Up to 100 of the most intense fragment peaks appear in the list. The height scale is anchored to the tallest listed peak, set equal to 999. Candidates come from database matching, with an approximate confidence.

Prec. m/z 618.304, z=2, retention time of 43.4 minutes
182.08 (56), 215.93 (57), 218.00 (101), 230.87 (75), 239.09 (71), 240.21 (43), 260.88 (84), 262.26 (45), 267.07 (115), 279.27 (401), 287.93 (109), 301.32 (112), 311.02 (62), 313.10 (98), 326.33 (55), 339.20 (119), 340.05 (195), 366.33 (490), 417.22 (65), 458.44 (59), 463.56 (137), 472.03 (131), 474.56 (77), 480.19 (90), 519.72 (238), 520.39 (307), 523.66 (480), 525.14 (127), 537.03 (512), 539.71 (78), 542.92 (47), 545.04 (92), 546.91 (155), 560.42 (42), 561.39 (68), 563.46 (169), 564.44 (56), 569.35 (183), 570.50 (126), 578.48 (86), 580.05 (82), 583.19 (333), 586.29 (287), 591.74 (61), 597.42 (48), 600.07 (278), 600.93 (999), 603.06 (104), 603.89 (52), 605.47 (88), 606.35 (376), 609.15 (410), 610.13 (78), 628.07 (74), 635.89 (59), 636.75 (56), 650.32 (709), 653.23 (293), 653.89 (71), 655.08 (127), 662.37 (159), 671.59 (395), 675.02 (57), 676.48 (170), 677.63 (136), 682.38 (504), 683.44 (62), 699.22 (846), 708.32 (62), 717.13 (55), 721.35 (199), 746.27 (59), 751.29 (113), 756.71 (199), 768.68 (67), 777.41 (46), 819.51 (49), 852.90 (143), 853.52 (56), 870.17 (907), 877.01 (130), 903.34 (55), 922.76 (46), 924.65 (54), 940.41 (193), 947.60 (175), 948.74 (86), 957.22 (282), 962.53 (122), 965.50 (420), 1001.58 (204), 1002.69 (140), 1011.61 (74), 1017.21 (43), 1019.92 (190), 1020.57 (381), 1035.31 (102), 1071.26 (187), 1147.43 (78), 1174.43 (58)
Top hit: VVDNSALGNSPY
Match confidence: very high, 99%
Close rivals: -
Species: Homo sapiens | Specificity: one end was not made by the enzyme | Residues whose order the peaks leave open: V1-S5
What each peak is: 182.08 -> y1; 279.27 -> y2; 366.33 -> y3; 480.19 -> y4; 537.03 -> y5; 569.35 -> b6-NH3; 586.29 -> b6; 609.15 -> precursor-H2O 2+; 650.32 -> y6; 682.38 -> b7-NH3; 683.44 -> b7-NH3 M+1; 699.22 -> b7; 721.35 -> y7; 853.52 -> b9-NH3; 940.41 -> b10-NH3

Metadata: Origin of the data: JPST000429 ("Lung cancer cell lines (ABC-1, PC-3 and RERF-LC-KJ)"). Material from Homo sapiens was analysed. Experimental condition: strain: ABC-1; material: cells; health: lung adenocarcinoma. Digested with trypsin. Fragmentation: CID; instrument: LTQ Orbitrap. Fragment tolerance: 0.5 m/z.